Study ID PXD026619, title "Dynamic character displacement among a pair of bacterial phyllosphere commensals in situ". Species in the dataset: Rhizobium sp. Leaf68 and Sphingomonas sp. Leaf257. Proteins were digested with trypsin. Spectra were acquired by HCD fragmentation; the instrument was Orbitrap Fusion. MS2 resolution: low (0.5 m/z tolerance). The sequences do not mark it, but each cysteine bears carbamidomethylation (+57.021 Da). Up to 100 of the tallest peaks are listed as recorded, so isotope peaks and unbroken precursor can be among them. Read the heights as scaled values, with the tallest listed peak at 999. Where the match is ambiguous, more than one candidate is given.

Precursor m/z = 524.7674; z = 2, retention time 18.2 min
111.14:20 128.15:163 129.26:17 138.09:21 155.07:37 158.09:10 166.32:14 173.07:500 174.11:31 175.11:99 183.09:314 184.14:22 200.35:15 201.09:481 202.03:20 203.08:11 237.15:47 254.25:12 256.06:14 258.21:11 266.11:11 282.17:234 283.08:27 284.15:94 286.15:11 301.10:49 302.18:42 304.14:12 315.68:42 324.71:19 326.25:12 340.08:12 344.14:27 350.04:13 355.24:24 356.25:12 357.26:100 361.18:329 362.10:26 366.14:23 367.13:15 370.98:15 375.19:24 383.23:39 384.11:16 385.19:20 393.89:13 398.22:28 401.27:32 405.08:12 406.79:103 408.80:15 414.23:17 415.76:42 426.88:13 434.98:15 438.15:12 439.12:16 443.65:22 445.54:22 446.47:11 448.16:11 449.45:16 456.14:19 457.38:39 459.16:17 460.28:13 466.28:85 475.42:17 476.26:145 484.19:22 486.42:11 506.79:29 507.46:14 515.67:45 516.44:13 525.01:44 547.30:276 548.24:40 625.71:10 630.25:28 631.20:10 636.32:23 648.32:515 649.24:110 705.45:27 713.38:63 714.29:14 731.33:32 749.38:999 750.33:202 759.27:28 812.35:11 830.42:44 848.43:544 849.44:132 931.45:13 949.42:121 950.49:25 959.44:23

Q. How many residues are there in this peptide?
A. The peptide has 10 residues.

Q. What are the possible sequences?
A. VTVTTADGER - high

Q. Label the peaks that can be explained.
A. 175.11 is y1 +R | 361.18 is y3 +GE | 476.26 is y4 +D | 547.30 is y5 +A | 648.32 is y6 +T | 749.38 is y7 +T | 375.19 is y7^2 | 848.43 is y8 +V | 949.42 is y9 +T | 201.09 is b2 +VT | 401.27 is b4 +VT | 344.14 is y3-17 | 630.25 is y6-18 | 731.33 is y7-18 | 830.42 is y8-18 | 466.28 is y9-18^2 | 183.09 is b2-18 | 282.17 is b3-18 | 383.23 is b4-18 | 173.07 is a2 | 362.10 is y3 M+1 | 548.24 is y5 M+1 | 631.20 is y6-18 M+1 | 649.24 is y6 M+1 | 750.33 is y7 M+1 | 849.44 is y8 M+1 | 950.49 is y9 M+1

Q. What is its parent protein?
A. D-3-phosphoglycerate dehydrogenase (HKX05_09050, A0A7Y7UPE4, Sphingomonas sanguinis), residues 414 to 423; the same sequence is also encoded elsewhere (other genes: 4).

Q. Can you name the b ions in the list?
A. b2 and b4.

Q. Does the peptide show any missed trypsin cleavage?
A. None present.